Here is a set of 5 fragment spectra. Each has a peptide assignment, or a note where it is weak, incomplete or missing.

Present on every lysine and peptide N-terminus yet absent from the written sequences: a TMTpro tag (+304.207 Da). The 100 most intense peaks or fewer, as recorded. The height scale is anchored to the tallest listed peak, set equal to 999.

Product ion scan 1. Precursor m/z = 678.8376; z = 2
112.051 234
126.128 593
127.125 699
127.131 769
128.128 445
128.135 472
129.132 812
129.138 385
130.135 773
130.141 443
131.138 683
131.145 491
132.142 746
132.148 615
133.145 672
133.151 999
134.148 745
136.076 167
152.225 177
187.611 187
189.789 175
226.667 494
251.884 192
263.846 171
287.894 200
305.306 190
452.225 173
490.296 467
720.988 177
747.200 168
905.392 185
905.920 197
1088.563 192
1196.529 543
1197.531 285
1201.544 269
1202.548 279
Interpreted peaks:
- reporter, 126.128
- reporter, 127.125
- reporter, 127.131
- reporter, 128.128
- reporter, 128.135
- reporter, 129.132
- reporter, 129.138
- reporter, 130.135
- reporter, 130.141
- reporter, 131.138
- reporter, 131.145
- reporter, 132.142
- reporter, 132.148
- reporter, 133.145
- reporter, 133.151
- reporter, 134.148
- immonium Y, 136.076
- y3, 452.225
- b2, 490.296
Possible peptides:
  GQPCSQNYR (uncertain, 55%)

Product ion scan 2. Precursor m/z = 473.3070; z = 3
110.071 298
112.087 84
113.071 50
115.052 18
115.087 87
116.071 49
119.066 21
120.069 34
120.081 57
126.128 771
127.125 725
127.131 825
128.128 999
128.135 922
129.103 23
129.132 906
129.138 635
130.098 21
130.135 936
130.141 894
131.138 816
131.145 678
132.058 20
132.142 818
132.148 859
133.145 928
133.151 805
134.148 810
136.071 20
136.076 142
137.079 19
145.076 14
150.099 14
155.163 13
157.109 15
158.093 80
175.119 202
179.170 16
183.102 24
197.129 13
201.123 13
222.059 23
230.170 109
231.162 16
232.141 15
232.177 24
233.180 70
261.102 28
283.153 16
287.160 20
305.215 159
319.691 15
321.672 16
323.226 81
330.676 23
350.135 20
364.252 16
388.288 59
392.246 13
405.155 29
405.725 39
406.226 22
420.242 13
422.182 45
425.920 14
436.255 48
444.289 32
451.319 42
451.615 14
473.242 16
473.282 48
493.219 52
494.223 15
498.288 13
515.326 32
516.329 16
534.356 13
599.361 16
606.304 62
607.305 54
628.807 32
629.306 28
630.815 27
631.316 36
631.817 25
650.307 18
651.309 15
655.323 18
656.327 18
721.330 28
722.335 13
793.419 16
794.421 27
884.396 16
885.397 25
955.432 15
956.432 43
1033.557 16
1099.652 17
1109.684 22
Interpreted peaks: nothing assigned
Possible peptides: unidentified

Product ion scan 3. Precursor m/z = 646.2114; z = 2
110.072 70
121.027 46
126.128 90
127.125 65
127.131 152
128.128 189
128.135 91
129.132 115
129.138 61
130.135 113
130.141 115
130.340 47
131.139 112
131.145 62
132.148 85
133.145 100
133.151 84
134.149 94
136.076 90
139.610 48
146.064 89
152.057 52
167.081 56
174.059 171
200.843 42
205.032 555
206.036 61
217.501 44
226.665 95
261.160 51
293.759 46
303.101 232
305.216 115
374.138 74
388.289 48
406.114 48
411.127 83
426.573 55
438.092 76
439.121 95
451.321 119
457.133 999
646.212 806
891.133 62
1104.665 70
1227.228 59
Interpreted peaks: nothing assigned
Possible peptides: no reliable match

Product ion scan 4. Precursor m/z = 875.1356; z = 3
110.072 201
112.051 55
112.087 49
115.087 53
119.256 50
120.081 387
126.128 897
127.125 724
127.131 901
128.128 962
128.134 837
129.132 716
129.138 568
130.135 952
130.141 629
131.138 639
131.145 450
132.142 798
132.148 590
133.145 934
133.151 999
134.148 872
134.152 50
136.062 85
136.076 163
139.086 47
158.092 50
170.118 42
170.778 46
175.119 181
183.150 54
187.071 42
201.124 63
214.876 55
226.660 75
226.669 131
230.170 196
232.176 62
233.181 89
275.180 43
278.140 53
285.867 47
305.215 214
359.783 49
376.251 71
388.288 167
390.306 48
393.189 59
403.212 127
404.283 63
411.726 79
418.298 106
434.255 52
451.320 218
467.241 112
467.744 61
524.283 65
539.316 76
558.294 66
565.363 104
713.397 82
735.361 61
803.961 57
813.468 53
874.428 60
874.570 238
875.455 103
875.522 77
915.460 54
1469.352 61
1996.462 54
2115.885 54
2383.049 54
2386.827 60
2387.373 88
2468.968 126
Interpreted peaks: nothing assigned
Possible peptides: no reliable match

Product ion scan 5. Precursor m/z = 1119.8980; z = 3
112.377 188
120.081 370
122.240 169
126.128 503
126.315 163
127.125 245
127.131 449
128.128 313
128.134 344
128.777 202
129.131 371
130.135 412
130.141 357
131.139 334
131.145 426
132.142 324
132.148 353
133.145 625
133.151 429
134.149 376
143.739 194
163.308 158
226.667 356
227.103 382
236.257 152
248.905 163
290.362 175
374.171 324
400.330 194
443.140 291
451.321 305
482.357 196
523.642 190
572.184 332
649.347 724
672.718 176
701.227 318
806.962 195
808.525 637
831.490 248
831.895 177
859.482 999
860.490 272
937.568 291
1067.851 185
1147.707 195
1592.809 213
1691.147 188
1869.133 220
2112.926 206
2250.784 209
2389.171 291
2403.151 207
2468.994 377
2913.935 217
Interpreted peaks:
- immonium F, 120.081
- reporter, 126.128
- reporter, 127.125
- reporter, 127.131
- reporter, 128.128
- reporter, 128.134
- reporter, 129.131
- reporter, 130.135
- reporter, 130.141
- reporter, 131.139
- reporter, 131.145
- reporter, 132.142
- reporter, 132.148
- reporter, 133.145
- reporter, 133.151
- reporter, 134.149
- int(PEF), 374.171
- int(PDDD), 443.140
- y1, 451.321
- int(PDDDE), 572.184
- b3, 649.347
- int(PDDDEE), 701.227
- y4, 808.525
- a5, 831.490
- b5, 859.482
- b5 M+1, 860.490
- y5, 937.568
Possible peptides:
  SQEPLPDDDEEFELPEFVEPFLK (uncertain, 60%)

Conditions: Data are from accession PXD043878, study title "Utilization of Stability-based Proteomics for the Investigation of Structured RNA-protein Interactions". Sample species: Homo sapiens. The sample: strain: LNCaP; material: nuclear lysate. Proteins were subjected to digestion with trypsin. Which instrument and fragmentation? Orbitrap Exploris 480 and HCD.